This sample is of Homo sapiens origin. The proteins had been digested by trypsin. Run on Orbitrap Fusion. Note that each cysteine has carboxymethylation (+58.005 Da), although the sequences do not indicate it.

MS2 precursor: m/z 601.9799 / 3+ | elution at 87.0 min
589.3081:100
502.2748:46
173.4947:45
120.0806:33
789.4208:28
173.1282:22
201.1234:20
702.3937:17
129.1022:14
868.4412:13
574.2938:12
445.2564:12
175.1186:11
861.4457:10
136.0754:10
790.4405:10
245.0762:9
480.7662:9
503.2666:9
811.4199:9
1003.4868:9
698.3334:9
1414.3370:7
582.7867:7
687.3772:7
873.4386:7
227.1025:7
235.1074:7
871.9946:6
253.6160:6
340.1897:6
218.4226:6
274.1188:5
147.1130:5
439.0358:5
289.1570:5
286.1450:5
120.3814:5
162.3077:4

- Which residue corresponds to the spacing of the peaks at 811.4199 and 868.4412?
  The residue mass of glycine (G) is 57.0215, which matches the gap of 57.0213.

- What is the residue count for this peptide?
  Its length is 18 residues.

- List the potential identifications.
  VEKDPELGFSISGGVGGR
Probability: 99%

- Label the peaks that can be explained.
  Imm-F = 120.0806, y1 = 175.1186, a2 = 201.1234, int PE = 227.1025, int FS = 235.1074, y3 = 289.1570, b3-NH3 = 340.1897, y5 = 445.2564, y6 = 502.2748, y7 = 589.3081, b6 = 698.3334, y8 = 702.3937, y9 = 789.4208, b7 = 811.4199, b8 = 868.4412

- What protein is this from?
  Erbin (ERBIN, Q96RT1), residues 1326 to 1343.

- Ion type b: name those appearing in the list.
  b6, b7 and b8.